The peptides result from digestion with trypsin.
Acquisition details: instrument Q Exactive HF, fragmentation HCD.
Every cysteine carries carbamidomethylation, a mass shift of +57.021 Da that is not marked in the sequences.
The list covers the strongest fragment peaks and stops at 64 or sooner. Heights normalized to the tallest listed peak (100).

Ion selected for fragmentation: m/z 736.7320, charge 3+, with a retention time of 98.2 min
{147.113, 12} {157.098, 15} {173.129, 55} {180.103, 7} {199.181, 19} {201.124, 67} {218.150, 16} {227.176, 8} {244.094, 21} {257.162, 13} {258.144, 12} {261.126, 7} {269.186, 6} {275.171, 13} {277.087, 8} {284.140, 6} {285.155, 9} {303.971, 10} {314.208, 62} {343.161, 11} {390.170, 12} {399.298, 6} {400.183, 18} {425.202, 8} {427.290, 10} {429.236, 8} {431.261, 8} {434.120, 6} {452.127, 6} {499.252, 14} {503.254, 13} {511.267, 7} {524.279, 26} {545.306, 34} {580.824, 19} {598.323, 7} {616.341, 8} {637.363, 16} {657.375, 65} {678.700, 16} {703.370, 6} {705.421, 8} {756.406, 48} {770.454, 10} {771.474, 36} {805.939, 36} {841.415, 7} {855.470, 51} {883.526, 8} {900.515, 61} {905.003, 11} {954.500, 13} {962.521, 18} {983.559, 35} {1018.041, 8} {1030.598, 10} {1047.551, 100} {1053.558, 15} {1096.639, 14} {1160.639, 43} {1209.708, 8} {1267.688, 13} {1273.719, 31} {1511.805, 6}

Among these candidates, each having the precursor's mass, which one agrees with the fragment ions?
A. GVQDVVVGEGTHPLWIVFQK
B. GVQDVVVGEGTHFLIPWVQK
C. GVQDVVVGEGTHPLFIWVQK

Select B (GVQDVVVGEGTHFLIPWVQK).

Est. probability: 99%
Peak identities: y1 = 147.113; b2 = 157.098; internal GEG = 244.094; a3 = 257.162; y2-NH3 = 258.144; y2 = 275.171; b3 = 285.155; internal VQD = 343.161; b4 = 400.183; b5 = 499.252; internal PWVQ = 511.267; b6 = 598.323; y5 = 657.375; y13(2+) = 756.406; y6 = 770.454; y14(2+) = 805.939; y15(2+) = 855.470; y7 = 883.526; y16(2+) = 905.003; y17(2+) = 962.521; y18-NH3(2+) = 1018.041; y8 = 1030.598; y13 = 1511.805